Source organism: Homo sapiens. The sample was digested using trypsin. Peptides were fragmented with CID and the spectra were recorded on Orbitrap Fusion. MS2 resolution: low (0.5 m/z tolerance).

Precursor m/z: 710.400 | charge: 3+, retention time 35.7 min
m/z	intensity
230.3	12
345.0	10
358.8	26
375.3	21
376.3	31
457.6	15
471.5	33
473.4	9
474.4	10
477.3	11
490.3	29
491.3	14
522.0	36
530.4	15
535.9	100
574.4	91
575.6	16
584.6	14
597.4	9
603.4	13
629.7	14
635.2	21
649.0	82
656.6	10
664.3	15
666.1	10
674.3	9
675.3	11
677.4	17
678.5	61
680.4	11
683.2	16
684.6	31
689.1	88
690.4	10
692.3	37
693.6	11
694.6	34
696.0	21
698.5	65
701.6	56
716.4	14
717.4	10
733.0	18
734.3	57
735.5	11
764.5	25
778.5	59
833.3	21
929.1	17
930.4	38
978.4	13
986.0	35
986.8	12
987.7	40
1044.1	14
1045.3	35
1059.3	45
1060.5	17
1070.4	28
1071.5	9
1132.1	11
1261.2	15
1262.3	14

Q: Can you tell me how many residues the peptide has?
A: 12 amino acid residues.

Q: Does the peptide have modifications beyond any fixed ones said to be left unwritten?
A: Yes, it is modified: a TMT 6/10/11-plex tag on the N-terminus, a TMT 6/10/11-plex tag on K1, carbamidomethylation on C9 and a TMT 6/10/11-plex tag on K12.

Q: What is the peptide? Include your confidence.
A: (tmt)-K(tmt)EPQEPEVC(cam)PTK(tmt) (confidence 0.99)

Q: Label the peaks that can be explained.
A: 376.3 y1+ | 477.3 y2+ | 574.4 y3+ | 734.3 y4+ | 833.3 y5+ | 1059.3 y7+ | 530.4 y7++ | 716.4 b2+ | 358.8 b2++ | 471.5 b4++ | 1070.4 b5+ | 535.9 b5++ | 584.6 b6++ | 649.0 b7++ | 698.5 b8++ | 778.5 b9++ | 735.5 y4+ M+1 | 1071.5 b5+ M+1

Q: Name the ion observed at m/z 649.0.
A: It is b7++ at m/z 649.0: the first 7 residues (KEPQEPE), charge 2+.